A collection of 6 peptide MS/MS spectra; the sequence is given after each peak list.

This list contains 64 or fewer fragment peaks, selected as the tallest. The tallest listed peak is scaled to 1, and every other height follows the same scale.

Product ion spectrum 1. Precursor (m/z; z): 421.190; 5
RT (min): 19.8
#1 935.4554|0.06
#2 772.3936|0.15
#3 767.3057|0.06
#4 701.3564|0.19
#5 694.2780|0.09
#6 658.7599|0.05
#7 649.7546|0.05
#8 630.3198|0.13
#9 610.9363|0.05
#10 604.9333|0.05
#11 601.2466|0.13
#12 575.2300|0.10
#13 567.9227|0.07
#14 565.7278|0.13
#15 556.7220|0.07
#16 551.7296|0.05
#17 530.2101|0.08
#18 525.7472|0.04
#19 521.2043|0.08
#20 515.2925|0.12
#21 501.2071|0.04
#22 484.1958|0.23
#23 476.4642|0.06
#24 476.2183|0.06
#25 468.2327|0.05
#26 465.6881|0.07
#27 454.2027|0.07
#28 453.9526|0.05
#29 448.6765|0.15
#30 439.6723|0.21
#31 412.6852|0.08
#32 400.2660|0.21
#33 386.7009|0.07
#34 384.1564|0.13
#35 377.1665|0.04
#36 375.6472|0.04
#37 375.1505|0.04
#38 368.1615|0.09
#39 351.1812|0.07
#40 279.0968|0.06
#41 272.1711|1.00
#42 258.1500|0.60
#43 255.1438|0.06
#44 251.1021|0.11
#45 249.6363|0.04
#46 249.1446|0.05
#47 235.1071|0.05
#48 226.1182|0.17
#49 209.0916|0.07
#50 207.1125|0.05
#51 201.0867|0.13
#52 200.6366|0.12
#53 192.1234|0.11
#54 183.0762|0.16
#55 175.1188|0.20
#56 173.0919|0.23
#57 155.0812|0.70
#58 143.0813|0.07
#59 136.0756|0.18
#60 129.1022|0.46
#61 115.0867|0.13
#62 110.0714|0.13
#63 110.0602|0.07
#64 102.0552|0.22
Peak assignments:
y1 +R 175.1188
y2 +P 272.1711
y3 +K 400.2660
y3++ 200.6366
y4 +D 515.2925
y4++ 258.1500
y5 +D 630.3198
y6 +A 701.3564
y6++ 351.1812
y7 +A 772.3936
y7++ 386.7009
y8 +Y 935.4554
y8++ 468.2327
y9++ +D 525.7472
y14+++ 567.9227
y15+++ +E 610.9363
b2 +EA 201.0867
b5 +AEE 530.2101
y2-NH3 255.1438
y3-NH3++ 192.1234
y4-H2O++ 249.1446
y4-NH3++ 249.6363
b2-H2O 183.0762
b10-H2O++ 575.2300
a1 102.0552
a2 173.0919
internal AA-CO 115.0867
internal AA 143.0813
internal YA-CO 207.1125
internal YA 235.1071
internal DY-CO 251.1021
internal DY 279.0968
imm. H 110.0714
imm. Y 136.0756
Interpretation: EAAEEDRNHDYAADDKPR
How sure: high
PTMs: none
Molecular formula: C85H128N28O35
Cleavages seen: 13 of 17
Residues the ladder does not order: E1-A2, D6-H9

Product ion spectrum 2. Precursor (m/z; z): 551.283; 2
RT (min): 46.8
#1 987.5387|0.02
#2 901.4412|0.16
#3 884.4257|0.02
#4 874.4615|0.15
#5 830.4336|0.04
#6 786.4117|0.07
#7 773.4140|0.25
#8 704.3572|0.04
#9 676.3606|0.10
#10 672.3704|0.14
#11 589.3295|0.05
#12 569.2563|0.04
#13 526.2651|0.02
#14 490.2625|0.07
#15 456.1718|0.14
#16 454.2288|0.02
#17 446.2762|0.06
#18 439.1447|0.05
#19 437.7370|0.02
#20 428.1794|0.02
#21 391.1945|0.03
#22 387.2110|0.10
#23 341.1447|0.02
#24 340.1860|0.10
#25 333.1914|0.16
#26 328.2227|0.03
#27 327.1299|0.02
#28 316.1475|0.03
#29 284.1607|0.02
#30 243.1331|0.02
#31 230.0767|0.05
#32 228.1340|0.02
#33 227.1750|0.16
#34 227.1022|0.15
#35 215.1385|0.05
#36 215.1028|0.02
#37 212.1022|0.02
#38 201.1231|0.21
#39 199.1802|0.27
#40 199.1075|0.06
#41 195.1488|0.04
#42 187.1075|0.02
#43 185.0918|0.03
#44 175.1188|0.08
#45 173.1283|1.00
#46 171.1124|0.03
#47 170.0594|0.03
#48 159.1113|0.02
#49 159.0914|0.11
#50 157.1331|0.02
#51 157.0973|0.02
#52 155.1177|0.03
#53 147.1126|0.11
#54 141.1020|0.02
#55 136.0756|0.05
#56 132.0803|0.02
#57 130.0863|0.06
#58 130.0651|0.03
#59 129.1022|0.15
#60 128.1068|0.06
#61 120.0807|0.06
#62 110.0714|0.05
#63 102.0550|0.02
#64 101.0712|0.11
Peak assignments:
y1 +K 147.1126
y2 +W 333.1914
y3 +I 446.2762
y5 +PE 672.3704
y6 +N 786.4117
y7 +D 901.4412
b2 +TV 201.1231
b3 +D 316.1475
y1-H2O 129.1022
y1-NH3 130.0863
a2 173.1283
internal VD-CO 187.1075
internal PE-CO 199.1075
internal NP 212.1022
internal VD 215.1028
internal EI-CO 215.1385
internal PE 227.1022
internal DN 230.0767
internal EI 243.1331
internal DNP 327.1299
internal PEI 340.1860
internal NPE 341.1447
internal NPEI 454.2288
internal DNPE 456.1718
internal PEIW 526.2651
imm. E 102.0550
imm. W 159.0914
Interpretation: TVDNPEIWK
How sure: high
PTMs: none
Molecular formula: C50H76N12O16
Cleavages seen: 6 of 8
Residues the ladder does not order: T1-V2, P5-E6

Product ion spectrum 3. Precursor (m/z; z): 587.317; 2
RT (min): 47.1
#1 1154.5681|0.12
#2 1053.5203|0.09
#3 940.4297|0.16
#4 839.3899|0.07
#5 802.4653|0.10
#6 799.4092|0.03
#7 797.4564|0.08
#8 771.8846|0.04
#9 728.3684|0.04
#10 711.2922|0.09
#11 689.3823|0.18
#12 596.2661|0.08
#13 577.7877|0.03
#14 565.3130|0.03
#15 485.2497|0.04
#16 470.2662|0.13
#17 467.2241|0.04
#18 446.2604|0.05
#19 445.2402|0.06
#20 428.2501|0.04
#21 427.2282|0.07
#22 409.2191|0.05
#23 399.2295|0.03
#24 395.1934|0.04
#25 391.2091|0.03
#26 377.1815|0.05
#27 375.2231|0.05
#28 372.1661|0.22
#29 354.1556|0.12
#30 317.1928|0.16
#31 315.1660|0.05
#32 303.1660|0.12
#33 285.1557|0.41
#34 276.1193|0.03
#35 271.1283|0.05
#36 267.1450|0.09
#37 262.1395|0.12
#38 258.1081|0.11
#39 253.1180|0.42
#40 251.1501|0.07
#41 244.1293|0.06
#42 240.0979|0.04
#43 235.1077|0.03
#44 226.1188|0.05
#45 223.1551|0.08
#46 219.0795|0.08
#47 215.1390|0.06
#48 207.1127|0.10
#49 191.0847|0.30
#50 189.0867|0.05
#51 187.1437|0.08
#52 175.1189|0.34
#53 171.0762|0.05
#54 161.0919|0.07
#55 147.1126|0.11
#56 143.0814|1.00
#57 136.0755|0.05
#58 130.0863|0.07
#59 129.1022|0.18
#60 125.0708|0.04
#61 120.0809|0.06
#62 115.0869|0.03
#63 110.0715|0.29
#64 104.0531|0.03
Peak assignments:
y1 +K 147.1126
y2 +D 262.1395
y3 +L 375.2231
y4 +A 446.2604
y7 +SGV 689.3823
y8 +I 802.4653
y9++ +H 470.2662
b2 +SF 235.1077
b3 +H 372.1661
b4 +I 485.2497
b7 +SGV 728.3684
b8 +A 799.4092
y1-H2O 129.1022
y1-NH3 130.0863
y2-H2O 244.1293
y4-H2O 428.2501
b3-H2O 354.1556
a2 207.1127
internal SGVA 315.1660
imm. H 110.0715
imm. F 120.0809
Interpretation: SFHISGVALDK
How sure: high
PTMs: none
Molecular formula: C53H84N14O16
Cleavages seen: 7 of 10
Residues the ladder does not order: S1-F2, S5-V7

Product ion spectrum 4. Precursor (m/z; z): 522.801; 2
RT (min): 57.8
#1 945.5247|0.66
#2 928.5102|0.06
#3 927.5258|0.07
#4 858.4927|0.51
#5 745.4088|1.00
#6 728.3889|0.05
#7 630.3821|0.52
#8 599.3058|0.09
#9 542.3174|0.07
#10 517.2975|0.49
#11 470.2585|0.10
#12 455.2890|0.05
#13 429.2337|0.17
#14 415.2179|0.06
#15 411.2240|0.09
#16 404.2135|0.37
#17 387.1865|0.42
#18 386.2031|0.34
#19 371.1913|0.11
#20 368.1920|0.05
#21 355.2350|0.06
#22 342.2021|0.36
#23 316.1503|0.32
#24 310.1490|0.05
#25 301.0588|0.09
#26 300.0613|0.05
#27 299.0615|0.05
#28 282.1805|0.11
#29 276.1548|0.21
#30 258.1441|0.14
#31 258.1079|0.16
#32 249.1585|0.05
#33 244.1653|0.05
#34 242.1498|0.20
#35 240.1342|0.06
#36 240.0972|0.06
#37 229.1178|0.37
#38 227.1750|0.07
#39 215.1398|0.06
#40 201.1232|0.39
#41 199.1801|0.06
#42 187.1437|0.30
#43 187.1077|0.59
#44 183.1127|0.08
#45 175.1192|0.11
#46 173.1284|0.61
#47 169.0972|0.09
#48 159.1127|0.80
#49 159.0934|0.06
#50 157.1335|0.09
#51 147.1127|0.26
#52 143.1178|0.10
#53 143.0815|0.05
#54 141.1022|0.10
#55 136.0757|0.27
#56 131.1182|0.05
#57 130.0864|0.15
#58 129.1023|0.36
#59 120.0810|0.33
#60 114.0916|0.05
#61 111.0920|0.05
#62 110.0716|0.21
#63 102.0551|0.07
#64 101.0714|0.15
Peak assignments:
y1 +K 147.1127
y2 +E 276.1548
y3 +Q 404.2135
y4 +L 517.2975
y5 +L 630.3821
y6 +D 745.4088
y7 +I 858.4927
y8 +S 945.5247
b2 +VS 187.1077
b4 +ID 415.2179
y1-H2O 129.1023
y1-NH3 130.0864
y2-H2O 258.1441
y3-H2O 386.2031
y3-NH3 387.1865
y6-NH3 728.3889
b2-H2O 169.0972
b3-H2O 282.1805
a2 159.1127
internal SI-CO 173.1284
internal SI-H2O 183.1127
internal LL-CO 199.1801
internal SI 201.1232
internal LL 227.1750
internal ID 229.1178
internal QE-H2O 240.0972
internal LQ 242.1498
internal QE 258.1079
internal SID 316.1503
internal IDL 342.2021
internal LLQ 355.2350
internal LQE 371.1913
internal SIDL 429.2337
internal IDLL 455.2890
internal DLLQ 470.2585
imm. Q 101.0714
imm. E 102.0551
Interpretation: VSIDLLQEK
How sure: high
PTMs: none
Molecular formula: C46H81N11O16
Cleavages seen: 8 of 8
Residues the ladder does not order: none

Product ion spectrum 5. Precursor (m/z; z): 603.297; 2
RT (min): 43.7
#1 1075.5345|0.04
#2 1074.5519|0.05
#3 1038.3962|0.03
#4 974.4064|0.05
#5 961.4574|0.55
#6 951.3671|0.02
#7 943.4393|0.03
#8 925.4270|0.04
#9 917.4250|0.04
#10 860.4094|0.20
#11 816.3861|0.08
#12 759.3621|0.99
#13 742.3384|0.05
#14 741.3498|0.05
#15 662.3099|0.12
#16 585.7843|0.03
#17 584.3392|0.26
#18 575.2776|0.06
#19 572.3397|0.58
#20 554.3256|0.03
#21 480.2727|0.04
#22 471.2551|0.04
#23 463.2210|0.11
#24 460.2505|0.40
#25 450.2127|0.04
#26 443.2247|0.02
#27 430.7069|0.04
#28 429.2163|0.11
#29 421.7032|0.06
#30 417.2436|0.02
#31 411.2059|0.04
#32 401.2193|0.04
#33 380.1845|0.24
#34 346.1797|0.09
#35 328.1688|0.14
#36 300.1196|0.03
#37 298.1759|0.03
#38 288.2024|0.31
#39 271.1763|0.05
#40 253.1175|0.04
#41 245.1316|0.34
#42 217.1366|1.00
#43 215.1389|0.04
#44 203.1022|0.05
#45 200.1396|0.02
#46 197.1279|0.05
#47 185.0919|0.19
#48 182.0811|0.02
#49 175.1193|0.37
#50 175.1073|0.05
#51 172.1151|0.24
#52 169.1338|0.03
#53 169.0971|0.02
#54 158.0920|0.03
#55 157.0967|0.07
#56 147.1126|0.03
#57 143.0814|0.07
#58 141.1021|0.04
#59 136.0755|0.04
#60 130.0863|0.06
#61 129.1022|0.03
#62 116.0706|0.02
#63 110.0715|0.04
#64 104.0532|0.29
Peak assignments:
y1 +R 175.1193
y4 +GLD 460.2505
y5 +D 575.2776
y6 +S 662.3099
y7 +P 759.3621
y7++ 380.1845
y8 +T 860.4094
y8++ 430.7069
y9 +T 961.4574
b2 +ML 245.1316
b3 +T 346.1797
y1-NH3 158.0920
y4-NH3 443.2247
y7-H2O 741.3498
y7-NH3 742.3384
y8-H2O++ 421.7032
y9-H2O 943.4393
b3-H2O 328.1688
b4-H2O 429.2163
a2 217.1366
internal PS-CO 157.0967
internal TT-CO 175.1073
internal PS 185.0919
internal LT-H2O 197.1279
internal TT 203.1022
internal LT 215.1389
internal PSD 300.1196
imm. M 104.0532
Interpretation: MLTTPSDGLDR
How sure: fairly high
PTMs: none
Molecular formula: C49H84N14O19S
Cleavages seen: 7 of 10
Residues the ladder does not order: M1-L2, G8-D10

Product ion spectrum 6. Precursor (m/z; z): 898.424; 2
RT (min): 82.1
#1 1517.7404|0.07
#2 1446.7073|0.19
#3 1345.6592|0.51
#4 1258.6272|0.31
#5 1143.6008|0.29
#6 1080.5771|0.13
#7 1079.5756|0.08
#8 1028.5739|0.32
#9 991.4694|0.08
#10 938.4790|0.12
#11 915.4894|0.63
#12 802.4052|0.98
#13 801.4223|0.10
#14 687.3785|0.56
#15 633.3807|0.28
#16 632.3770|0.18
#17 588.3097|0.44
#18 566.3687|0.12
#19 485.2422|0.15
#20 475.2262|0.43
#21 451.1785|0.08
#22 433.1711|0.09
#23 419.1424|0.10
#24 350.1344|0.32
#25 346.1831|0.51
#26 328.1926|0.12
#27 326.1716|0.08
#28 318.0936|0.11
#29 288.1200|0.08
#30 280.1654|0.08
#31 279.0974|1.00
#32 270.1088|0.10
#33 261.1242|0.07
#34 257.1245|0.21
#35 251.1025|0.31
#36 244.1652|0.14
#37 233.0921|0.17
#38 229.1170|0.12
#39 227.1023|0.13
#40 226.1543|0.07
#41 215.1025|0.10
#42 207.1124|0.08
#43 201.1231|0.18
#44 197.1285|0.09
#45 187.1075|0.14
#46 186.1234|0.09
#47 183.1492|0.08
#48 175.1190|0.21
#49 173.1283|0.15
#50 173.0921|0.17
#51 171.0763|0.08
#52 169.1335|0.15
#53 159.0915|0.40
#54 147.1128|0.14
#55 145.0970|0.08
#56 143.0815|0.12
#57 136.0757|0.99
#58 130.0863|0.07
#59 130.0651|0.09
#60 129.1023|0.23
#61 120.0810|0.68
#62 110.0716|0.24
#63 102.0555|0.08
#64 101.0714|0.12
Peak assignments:
y1 +R 175.1190
y3 +GN 346.1831
y4 +E 475.2262
y5 +I 588.3097
y6 +V 687.3785
y7 +D 802.4052
y8 +I 915.4894
y9 +L 1028.5739
y10 +D 1143.6008
y11 +D 1258.6272
y12 +S 1345.6592
y13 +T 1446.7073
y14 +A 1517.7404
b2 +YD 279.0974
b3 +A 350.1344
b4 +T 451.1785
b4-H2O 433.1711
a2 251.1025
internal AT-CO 145.0970
internal AT 173.0921
internal DV-CO 187.1075
internal DL-CO 201.1231
internal DV 215.1025
internal DL 229.1170
internal DAT-H2O 270.1088
internal DAT 288.1200
internal SDD 318.0936
internal TSDD 419.1424
imm. E 102.0555
imm. Y 136.0757
Interpretation: YDATSDDLIDVIEGNR
How sure: high
PTMs: none
Molecular formula: C75H118N20O31
Cleavages seen: 13 of 15
Residues the ladder does not order: Y1-D2, G14-N15

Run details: The sample was obtained from Drosophila melanogaster. The protease here was trypsin. Note that the data were acquired on Q Exactive with HCD fragmentation.